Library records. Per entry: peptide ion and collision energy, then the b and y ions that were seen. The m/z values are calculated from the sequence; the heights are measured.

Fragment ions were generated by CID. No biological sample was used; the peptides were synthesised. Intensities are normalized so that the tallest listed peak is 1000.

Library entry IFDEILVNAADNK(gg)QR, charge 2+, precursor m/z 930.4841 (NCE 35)
'303.178','30' = y2
'376.187','50' = b3
'458.733','20' = y7²⁺
'505.229','130' = b4
'545.315','110' = y3
'565.289','10' = y9²⁺
'618.313','210' = b5
'621.831','20' = y10²⁺
'659.358','600' = y4
'678.373','20' = y11²⁺
'731.397','200' = b6
'742.894','40' = y12²⁺
'774.385','320' = y5
'779.399','40' = b13²⁺
'800.408','110' = y13²⁺
'830.466','280' = b7
'843.428','30' = b14²⁺
'845.422','430' = y6
'873.942','330' = y14²⁺
'916.460','260' = y7
'944.509','40' = b8
'1015.546','170' = b9
'1030.502','1000' = y8
'1086.583','80' = b10
'1129.571','430' = y9
'1201.610','180' = b11
'1242.655','350' = y10
'1315.653','20' = b12
'1355.739','50' = y11
'1557.791','40' = b13
'1685.849','70' = b14

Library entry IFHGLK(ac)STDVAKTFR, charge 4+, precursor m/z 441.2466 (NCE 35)
'276.169','10' = y4²⁺
'284.666','40' = b5²⁺
'313.175','40' = y8³⁺
'342.186','10' = y9³⁺
'361.221','180' = y6²⁺
'369.719','60' = b6²⁺
'398.219','20' = b3
'398.887','50' = y10³⁺
'413.235','20' = b7²⁺
'418.735','30' = y7²⁺
'423.235','50' = y3
'455.240','20' = b4
'455.589','10' = y12³⁺
'469.259','60' = y8²⁺
'501.276','150' = y13³⁺
'512.775','350' = y9²⁺
'521.272','60' = b9²⁺
'550.298','1000' = y14³⁺
'568.324','30' = b5
'597.828','100' = y10²⁺
'622.367','10' = y5
'654.370','10' = y11²⁺
'682.880','60' = y12²⁺
'738.430','20' = b6

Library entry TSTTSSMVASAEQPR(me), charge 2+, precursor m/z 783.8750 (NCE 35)
'286.187','440' = y2
'391.182','20' = b4
'414.246','360' = y3
'478.214','20' = b5
'501.755','10' = y9²⁺
'543.289','630' = y4
'565.246','20' = b6
'588.788','10' = y11²⁺
'614.326','510' = y5
'639.311','30' = y12²⁺
'696.287','90' = b7
'701.358','1000' = y6
'733.351','20' = y14²⁺
'772.395','980' = y7
'795.355','80' = b8
'866.392','200' = b9
'871.463','540' = y8
'953.424','130' = b10
'1002.504','180' = y9
'1024.462','140' = b11
'1089.536','200' = y10
'1153.504','260' = b12
'1176.568','100' = y11
'1277.615','30' = y12
'1281.563','610' = b13
'1378.663','20' = y13